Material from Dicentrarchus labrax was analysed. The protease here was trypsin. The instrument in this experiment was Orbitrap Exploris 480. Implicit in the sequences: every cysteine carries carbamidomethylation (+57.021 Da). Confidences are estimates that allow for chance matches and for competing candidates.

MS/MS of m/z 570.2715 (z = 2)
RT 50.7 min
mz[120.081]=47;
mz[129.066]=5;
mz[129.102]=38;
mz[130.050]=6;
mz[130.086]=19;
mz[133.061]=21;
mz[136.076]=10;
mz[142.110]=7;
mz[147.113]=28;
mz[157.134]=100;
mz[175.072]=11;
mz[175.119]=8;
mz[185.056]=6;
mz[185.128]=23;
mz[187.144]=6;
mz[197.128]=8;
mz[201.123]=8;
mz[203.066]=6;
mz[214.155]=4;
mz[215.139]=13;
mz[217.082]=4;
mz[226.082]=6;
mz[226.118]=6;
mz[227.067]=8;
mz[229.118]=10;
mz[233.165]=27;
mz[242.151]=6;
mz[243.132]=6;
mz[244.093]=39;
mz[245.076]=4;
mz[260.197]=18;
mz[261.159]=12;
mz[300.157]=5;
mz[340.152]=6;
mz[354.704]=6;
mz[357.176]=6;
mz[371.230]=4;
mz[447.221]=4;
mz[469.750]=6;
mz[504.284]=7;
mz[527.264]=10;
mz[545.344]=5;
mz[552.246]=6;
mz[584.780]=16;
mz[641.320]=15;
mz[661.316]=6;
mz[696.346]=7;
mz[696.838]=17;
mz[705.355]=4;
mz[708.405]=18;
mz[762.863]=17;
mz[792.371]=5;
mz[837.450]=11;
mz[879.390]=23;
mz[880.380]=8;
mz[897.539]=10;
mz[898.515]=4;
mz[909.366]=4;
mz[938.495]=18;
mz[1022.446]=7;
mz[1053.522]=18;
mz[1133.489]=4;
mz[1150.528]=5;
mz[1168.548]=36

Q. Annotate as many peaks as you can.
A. 120.081: imm. F | 129.102: y1-H2O | 147.113: y1 | 233.165: a2 | 879.390: b8 | 130.086: y1-NH3 | 261.159: b2 | 661.316: y6 | 447.221: y4

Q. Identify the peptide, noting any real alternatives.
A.
  FLSMDVADNK [confident, 99%]
Probably co-isolated: ALDQLDDTEYRELK/3 at m/z 570.28, with 185.128: b2 | 260.197: y2 | 300.157: b3 | 545.344: y4 | 708.405: y5 | 837.450: y6 | 938.495: y7 | 1053.522: y8 | 1168.548: y9